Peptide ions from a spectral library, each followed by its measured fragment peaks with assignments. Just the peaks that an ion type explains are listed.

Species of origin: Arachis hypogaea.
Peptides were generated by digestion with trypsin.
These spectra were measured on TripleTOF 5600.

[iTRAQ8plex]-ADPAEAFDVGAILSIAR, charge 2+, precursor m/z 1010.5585
175.12 2 y1
305.21 3 cleaved tag
376.25 8 b1
446.27 2 y4
491.28 30 b2
800.51 2 y8
899.57 7 y9
1014.59 3 y10
1121.54 4 b8
1232.69 2 y12
1343.75 2 y13-18
1361.76 2 y13
2020.11 100 precursor
Certainty: 0.99

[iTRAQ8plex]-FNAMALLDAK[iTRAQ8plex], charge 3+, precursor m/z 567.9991
104.06 8 M immonium
305.21 14 cleaved tag
451.32 37 y1
452.28 29 b1
522.35 24 y2
566.33 39 b2
609.37 10 a3
637.37 100 b3
750.46 12 y4
768.40 40 b4
839.45 50 b5
952.52 7 b6
Certainty: 0.99

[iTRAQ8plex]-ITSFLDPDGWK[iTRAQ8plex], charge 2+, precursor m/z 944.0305
305.21 20 cleaved tag
390.30 13 a1
418.30 55 b1
451.32 34 y1
519.34 15 b2
606.38 10 b3
694.42 35 y3
735.43 9 b4-18
753.46 9 b4
866.54 8 b5
906.50 100 y5
981.56 80 b6
1021.52 8 y6
1193.62 12 b8
1368.73 7 y9
1469.77 13 y10
Certainty: 0.99

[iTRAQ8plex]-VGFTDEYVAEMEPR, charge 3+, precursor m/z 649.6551
102.06 5 E immonium
136.08 70 Y immonium
158.09 7 y1-17
171.12 5 int VA
175.12 16 y1
201.09 10 int AE
217.08 9 int TD
245.08 10 int DE
255.15 28 y2-17
272.17 76 y2
401.22 8 y3
404.28 56 b1
461.31 29 b2
532.26 45 y4
608.37 21 b3
661.30 32 y5
732.34 100 y6
824.45 44 b5
831.40 42 y7
953.49 80 b6
994.47 13 y8
1116.54 14 b7
Certainty: 0.99